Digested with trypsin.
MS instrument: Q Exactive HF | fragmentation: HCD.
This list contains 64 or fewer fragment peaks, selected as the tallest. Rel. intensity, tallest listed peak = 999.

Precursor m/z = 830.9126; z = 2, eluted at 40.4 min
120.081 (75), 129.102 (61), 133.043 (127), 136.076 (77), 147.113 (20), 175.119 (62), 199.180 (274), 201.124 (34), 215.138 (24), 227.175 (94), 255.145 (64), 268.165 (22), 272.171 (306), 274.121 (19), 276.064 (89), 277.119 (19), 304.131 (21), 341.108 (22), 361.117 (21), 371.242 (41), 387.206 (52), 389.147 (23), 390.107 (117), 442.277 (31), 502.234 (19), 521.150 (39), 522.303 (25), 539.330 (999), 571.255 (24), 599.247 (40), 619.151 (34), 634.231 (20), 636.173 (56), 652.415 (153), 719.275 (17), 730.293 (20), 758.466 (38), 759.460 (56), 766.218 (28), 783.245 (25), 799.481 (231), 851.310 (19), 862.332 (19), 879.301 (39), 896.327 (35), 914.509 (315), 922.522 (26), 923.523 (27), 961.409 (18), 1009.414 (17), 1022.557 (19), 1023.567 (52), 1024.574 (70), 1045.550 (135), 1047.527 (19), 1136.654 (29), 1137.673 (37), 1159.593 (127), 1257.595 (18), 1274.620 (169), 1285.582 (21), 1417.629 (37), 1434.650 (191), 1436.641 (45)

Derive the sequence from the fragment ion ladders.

The precursor m/z of 830.9126 at charge 2+ translates to a neutral mass of 1659.811 Da.

y series, reading in from the C-terminus, initial value water plus a proton (19.018):
y1 175.119: +156.101 = R
y2 272.171: +97.052 = P
y3 371.242: +99.071 = V
y4 442.277: +71.035 = A
y5 539.330: +97.053 = P
y6 652.415: +113.085 = L/I
y7 799.481: +147.066 = F
y8 914.509: +115.028 = D
y9 1045.550: +131.041 = M
y10 1159.593: +114.043 = N
y11 1274.620: +115.027 = D
y12 1434.650: +160.030 = C(+57.02)
Gap between the last y ion and the whole peptide (MH+): 226.17 = possibly L/I + L/I

Reading the b ions from the N-terminus, with a proton (1.007) as the start:
b2 227.175: +226.168 = possibly L/I + L/I
b3 387.206: +160.031 = C(+57.02)
b4 502.234: +115.028 = D
b ion 1009.414: +507.180 = a stretch of undetermined residues

These steps get as far as (226.168 Da)C[Carbamidomethyl]DNMDFLPAVPR, leaving the gaps open. Read L as L or I.

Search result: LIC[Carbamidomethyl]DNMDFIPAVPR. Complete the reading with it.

- LI: calculated 226.168, observed 226.168
Total: 1659.811 Da calculated, 1659.811 Da from the precursor.

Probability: 0.99
Peak labels: 120.081 = imm F, 133.043 = imm C(cam), 175.119 = y1, 199.180 = a2, 227.175 = b2, 255.145 = y2-NH3, 268.165 = internal PAV, 272.171 = y2, 274.121 = internal IC[Carbamidomethyl], 276.064 = internal C[Carbamidomethyl]D, 361.117 = internal DNM, 371.242 = y3, 387.206 = b3, 389.147 = internal IC[Carbamidomethyl]D, 390.107 = internal C[Carbamidomethyl]DN, 442.277 = y4, 502.234 = b4, 521.150 = internal C[Carbamidomethyl]DNM, 522.303 = y5-NH3, 539.330 = y5, 599.247 = b5-NH3, 652.415 = y6, 730.293 = b6-NH3, 799.481 = y7, 914.509 = y8, 1009.414 = b8, 1045.550 = y9, 1159.593 = y10, 1257.595 = y11-NH3, 1274.620 = y11, 1417.629 = y12-NH3, 1434.650 = y12